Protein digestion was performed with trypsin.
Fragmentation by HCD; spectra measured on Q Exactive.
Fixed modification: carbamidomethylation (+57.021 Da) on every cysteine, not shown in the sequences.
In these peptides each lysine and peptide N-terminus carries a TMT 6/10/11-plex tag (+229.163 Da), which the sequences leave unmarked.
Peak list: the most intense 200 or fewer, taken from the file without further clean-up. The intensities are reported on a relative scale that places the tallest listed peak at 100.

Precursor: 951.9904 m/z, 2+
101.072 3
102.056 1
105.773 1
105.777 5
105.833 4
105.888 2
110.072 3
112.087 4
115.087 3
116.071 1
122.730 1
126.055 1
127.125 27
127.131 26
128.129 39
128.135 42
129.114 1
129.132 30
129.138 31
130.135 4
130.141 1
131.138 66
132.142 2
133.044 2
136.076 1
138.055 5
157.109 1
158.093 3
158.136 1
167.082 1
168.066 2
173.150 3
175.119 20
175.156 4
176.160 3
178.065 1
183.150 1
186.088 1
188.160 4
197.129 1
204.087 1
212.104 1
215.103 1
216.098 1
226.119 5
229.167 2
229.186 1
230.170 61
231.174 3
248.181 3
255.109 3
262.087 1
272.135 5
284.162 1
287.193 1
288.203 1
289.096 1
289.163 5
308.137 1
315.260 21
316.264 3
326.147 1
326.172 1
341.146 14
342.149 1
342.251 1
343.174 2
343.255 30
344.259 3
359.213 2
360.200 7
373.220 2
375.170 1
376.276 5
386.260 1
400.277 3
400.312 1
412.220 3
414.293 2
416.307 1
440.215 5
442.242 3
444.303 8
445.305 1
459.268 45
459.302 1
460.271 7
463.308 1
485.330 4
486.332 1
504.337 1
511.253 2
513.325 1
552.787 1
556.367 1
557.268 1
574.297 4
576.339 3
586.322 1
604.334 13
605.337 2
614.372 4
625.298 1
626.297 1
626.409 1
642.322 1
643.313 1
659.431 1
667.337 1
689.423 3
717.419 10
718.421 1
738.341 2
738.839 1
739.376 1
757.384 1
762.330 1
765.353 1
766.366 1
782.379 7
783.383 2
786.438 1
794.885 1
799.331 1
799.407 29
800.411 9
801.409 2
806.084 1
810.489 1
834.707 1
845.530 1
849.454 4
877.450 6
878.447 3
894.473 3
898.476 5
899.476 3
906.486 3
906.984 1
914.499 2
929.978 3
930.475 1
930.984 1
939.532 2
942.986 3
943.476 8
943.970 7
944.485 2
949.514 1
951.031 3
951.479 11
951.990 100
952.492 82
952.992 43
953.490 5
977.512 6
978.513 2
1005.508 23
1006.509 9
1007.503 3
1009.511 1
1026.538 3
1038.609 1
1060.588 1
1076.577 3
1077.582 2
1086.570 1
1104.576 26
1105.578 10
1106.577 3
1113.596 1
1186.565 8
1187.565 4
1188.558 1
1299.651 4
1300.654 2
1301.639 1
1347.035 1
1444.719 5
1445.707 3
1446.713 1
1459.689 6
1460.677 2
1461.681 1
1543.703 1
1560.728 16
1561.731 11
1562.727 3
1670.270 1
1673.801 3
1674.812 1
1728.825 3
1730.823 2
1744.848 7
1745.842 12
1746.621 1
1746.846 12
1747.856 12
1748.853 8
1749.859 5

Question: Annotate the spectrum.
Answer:
101.072 Q immonium
112.087 R-NH3 immonium
127.125 tag reporter
127.131 tag reporter
128.129 tag reporter
128.135 tag reporter
129.114 R immonium
129.132 tag reporter
129.138 tag reporter
130.135 tag reporter
130.141 tag reporter
131.138 tag reporter
132.142 tag reporter isotope
133.044 C(cam) immonium
157.109 y_1-H2O
158.093 y_1-NH3
175.119 y_1
186.088 int. AN
197.129 int. VP
215.103 int. DV
226.119 int. PQ
230.170 intact tag
231.174 intact tag isotope
262.087 int. TC
272.135 y_2-NH3
289.096 int. CQ
289.163 y_2
315.260 a_1
316.264 a_1 isotope
341.146 int. PQD
342.149 int. PQD isotope
343.174 y_3-NH3
343.255 b_1
344.259 b_1 isotope
360.200 y_3
375.170 int. TCL
416.307 a_2
440.215 int. VPQD
442.242 y_4-NH3
444.303 b_2
445.305 b_2 isotope
459.268 y_4
460.271 y_4 isotope
511.253 int. PQDVA
557.268 y_5-NH3
574.297 y_5
576.339 a_3
586.322 b_3-H2O
604.334 b_3
605.337 b_3 isotope
625.298 int. PQDVAN
626.297 int. PQDVAN isotope
689.423 a_4
717.419 b_4
718.421 b_4 isotope
782.379 y_7-NH3
783.383 y_7-NH3 isotope
799.407 y_7
800.411 y_7 isotope
801.409 y_7 2nd isotope
849.454 a_5
877.450 b_5
878.447 b_5 isotope
898.476 y_8
899.476 y_8 isotope
942.986 precursor-H2O(2+)
943.476 precursor-NH3(2+)
943.970 precursor-NH3(2+) isotope
951.990 precursor(2+)
952.492 precursor(2+) isotope
952.992 precursor(2+) 2nd isotope
953.490 precursor(2+) 3rd isotope
977.512 a_6
978.513 a_6 isotope
1005.508 b_6
1006.509 b_6 isotope
1007.503 b_6 2nd isotope
1009.511 y_9-NH3
1026.538 y_9
1076.577 a_7
1077.582 a_7 isotope
1086.570 b_7-H2O
1104.576 b_7
1105.578 b_7 isotope
1106.577 b_7 2nd isotope
1186.565 y_10
1187.565 y_10 isotope
1188.558 y_10 2nd isotope
1299.651 y_11
1300.654 y_11 isotope
1444.719 b_10
1459.689 y_12
1543.703 y_13-NH3
1560.728 y_13
1561.731 y_13 isotope
1562.727 y_13 2nd isotope

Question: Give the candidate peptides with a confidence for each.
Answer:
1. ITCLCQVPQDVANR 99%

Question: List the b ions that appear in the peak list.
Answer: b1, b2, b3, b4, b5, b6, b7 and b10.